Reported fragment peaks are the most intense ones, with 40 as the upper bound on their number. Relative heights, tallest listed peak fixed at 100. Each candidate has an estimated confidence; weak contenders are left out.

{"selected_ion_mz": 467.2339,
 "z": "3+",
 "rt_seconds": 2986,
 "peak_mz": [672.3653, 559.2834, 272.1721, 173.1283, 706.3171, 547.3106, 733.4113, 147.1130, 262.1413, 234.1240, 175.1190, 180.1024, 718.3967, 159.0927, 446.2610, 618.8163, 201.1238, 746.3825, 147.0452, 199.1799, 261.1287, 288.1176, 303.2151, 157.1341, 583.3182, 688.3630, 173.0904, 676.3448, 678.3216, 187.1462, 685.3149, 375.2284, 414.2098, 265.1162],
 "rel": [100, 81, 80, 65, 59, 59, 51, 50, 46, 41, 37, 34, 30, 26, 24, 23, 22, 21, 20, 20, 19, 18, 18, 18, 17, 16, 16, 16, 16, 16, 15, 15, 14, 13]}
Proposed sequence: YERQEFTAIDK, probability 99%
Modified residues: none; Error: +1.4 ppm; Intensity explained: 29%; Order not fixed by the main ion series: E2-E5
Fragment ions: {"y1": 147.11, "y2": 262.14, "y3": 375.23, "y4": 446.26, "y5": 547.31, "y10 2+": 618.82, "b5": 706.32, "a2": 265.12, "a5": 678.32, "int. ERQ": 414.21}

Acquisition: Organism: Mus musculus. The digest was prepared with trypsin. Instrument: Orbitrap Exploris 480; fragmentation: HCD.